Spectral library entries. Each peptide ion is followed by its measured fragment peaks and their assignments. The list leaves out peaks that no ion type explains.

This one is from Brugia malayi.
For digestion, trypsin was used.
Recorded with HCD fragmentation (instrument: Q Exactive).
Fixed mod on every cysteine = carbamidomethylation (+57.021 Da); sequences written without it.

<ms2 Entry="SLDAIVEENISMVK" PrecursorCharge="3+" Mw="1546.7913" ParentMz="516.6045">
<mass>102.05 104.05 129.10 130.09 147.11 159.08 173.13 183.11 185.13 187.07 191.08 201.12 219.08 229.12 246.18 298.14 300.15 316.15 369.18 377.22 387.19 464.25 472.28 500.27 577.33 691.38 820.42 932.43 949.46 1048.53 1049.53</mass>
<I>35.0 14.0 13.1 16.8 28.3 6.9 100.0 3.8 3.7 11.6 9.6 37.5 11.9 13.3 15.7 4.0 13.7 44.9 10.0 8.4 29.1 36.5 7.5 11.8 12.4 14.6 15.7 3.4 13.0 3.9 4.1</I>
<ann>"E immonium" "M immonium" "y1-H2O" "y1-NH3" "y1" "internal DA-CO" "a2" "b2-H2O" "internal AI" "internal DA" "internal SM-CO" "b2" "internal SM" "internal LD" "y2" "b3-H2O" "internal LDA" "b3" "b4-H2O" "y3" "b4" "y4" "a5" "b5" "y5" "y6" "y7" "y8-NH3" "y8" "y9" "y9 iso1"</ann>
</ms2>
Reliability: 99%

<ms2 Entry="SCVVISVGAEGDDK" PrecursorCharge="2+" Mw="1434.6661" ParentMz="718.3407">
<mass>129.07 129.10 130.09 147.11 187.11 220.07 244.13 248.07 262.14 347.14 434.19 446.21 559.29 563.23 634.27 691.29 790.35 877.39 990.47 1089.54 1188.61</mass>
<I>7.1 16.5 5.8 8.4 6.4 7.6 16.8 100.0 22.3 70.6 27.2 24.9 6.9 8.3 7.9 37.4 24.8 56.3 47.1 46.9 7.4</I>
<ann>"internal GA" "y1-H2O" "y1-NH3" "y1" "internal SV" "a2" "y2-H2O" "b2" "y2" "b3" "y4" "b4" "b5" "y5" "y6" "y7" "y8" "y9" "y10" "y11" "y12"</ann>
</ms2>
Reliability: 99%

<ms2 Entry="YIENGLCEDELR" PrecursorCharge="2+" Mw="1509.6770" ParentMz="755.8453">
<mass>102.06 133.04 136.08 158.09 175.12 215.14 243.13 245.08 249.16 277.15 288.20 290.08 405.11 406.20 417.24 532.27 661.31 747.33 821.34 934.43 991.45 1105.48 1217.51 1234.53</mass>
<I>4.7 6.2 100.0 5.3 14.2 4.5 3.7 3.3 65.1 14.5 12.5 4.6 4.0 4.0 10.0 4.9 5.8 3.8 19.7 5.1 11.6 9.9 4.8 15.2</I>
<ann>"E immonium" "C(cam) immonium" "Y immonium" "y1-NH3" "y1" "internal IE-CO" "internal IE" "internal ED" "a2" "b2" "y2" "internal CE" "internal CED" "b3" "y3" "y4" "y5" "precursor-NH3++" "y6" "y7" "y8" "y9" "y10-NH3" "y10"</ann>
</ms2>
Reliability: 99%

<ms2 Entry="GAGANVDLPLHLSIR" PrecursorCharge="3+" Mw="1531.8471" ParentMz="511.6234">
<mass>101.07 110.07 129.07 175.12 183.15 186.09 186.12 201.12 211.14 214.12 223.15 243.11 251.15 313.19 329.14 348.20 354.14 375.23 418.26 474.80 488.32 532.31 581.85 625.37 638.87 702.90 738.46 835.51 948.59 1063.62</mass>
<I>100.0 80.2 85.4 33.0 20.1 52.9 37.7 28.7 8.0 24.1 19.3 14.6 30.8 42.2 21.7 19.0 13.4 28.2 67.7 23.3 39.5 35.2 36.4 37.1 21.6 21.3 16.7 64.9 15.0 17.9</I>
<ann>"a2" "H immonium" "b2" "y1" "internal LP-CO" "b3" "internal NV-CO" "internal LS" "internal LP" "internal NV" "internal LH-CO" "internal GAN" "internal LH" "y5++" "internal NVD" "internal PLH" "b5-NH3" "y3" "y7++" "y8++" "y4" "y9++" "y10++" "y5" "y11++" "y13++" "y6" "y7" "y8" "y9"</ann>
</ms2>
Reliability: 99%